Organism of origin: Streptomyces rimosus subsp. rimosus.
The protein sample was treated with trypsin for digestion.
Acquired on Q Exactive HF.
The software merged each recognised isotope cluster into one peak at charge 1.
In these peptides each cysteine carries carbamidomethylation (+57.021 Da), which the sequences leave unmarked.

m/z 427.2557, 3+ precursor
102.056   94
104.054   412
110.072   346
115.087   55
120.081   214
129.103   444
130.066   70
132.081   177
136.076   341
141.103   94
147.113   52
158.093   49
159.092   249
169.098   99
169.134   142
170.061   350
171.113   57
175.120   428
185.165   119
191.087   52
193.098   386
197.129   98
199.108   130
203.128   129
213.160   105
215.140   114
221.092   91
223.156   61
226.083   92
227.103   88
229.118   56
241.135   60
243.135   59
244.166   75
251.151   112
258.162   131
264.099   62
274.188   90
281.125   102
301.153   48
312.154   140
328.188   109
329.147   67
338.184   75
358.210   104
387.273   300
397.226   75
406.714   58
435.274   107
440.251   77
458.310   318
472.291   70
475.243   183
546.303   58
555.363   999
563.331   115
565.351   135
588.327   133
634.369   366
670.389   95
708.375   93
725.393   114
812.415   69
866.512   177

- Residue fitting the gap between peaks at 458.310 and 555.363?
  Delta = 97.053; match: proline (P) (residue mass 97.053).

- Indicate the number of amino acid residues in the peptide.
  Length: 11 residues.

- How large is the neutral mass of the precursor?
  By the relation M = (m/z − 1.00728) × 3, M is 1278.745 Da.

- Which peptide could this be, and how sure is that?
  #1 WVKPVDPALVR - 99%

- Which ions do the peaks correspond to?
  158.093: y1-NH3, 159.092: immonium W, 175.120: y1, 258.162: a2, 274.188: y2, 312.154: int PVD, 387.273: y3, 397.226: b3-NH3, 440.251: int KPVD, 458.310: y4, 555.363: y5, 670.389: y6, 708.375: b6-NH3, 866.512: y8